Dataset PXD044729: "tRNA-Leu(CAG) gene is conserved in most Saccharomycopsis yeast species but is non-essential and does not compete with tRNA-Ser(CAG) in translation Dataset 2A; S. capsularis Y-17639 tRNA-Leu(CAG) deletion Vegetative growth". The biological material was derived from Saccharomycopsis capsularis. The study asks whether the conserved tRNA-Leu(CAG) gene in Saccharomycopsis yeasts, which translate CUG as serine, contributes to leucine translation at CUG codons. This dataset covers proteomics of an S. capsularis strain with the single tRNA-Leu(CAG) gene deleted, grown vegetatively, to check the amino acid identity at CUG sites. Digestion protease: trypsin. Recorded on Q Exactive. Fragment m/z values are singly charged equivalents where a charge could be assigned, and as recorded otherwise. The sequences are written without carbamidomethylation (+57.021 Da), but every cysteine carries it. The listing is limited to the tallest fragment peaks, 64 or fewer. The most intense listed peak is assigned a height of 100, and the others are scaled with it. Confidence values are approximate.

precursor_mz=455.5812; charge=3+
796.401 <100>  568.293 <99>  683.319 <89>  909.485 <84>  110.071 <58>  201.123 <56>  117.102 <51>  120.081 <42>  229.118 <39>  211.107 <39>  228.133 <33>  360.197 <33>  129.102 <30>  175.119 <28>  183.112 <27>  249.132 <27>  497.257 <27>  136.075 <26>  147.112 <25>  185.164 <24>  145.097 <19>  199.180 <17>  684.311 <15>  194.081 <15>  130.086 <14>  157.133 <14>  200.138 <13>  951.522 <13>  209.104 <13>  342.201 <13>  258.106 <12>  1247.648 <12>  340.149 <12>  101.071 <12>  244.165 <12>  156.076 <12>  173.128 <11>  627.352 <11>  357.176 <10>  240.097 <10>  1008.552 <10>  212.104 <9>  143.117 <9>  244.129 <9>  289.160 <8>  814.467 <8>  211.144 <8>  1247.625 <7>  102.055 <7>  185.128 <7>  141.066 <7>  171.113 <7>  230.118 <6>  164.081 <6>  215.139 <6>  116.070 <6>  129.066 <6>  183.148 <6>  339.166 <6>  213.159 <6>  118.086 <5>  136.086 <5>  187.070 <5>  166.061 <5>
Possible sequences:
  VQEVILDAHANR (0.99)
PTMs: none
Formula: C58H97N19O19
Monoisotopic mass: 1363.7208 Da
Precursor mass error: +0.7 ppm
Share of listed intensity explained: 65%
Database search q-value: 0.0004
Residues whose order the peaks leave open: V1-Q2
Fragment assignments: imm. Q at 101.07; imm. E at 102.06; imm. H at 110.07; y(1) at 175.12; internal-VI-CO at 185.16; internal-DA at 187.07; a(2) at 200.14; internal-EV-CO at 201.12; internal-AH at 209.10; b(2)-NH3 at 211.11; internal-VI at 213.16; b(2) at 228.13; internal-EV at 229.12; internal-QE-H2O at 240.10; y(4)++ at 249.13; internal-QE at 258.11; y(2) at 289.16; b(3)-H2O at 339.17; b(3)-NH3 at 340.15; internal-EVI at 342.20; b(3) at 357.18; y(3) at 360.20; y(4) at 497.26; y(5) at 568.29; y(6) at 683.32; y(7) at 796.40; y(8) at 909.49; y(9) at 1008.55; y(11)-H2O at 1247.65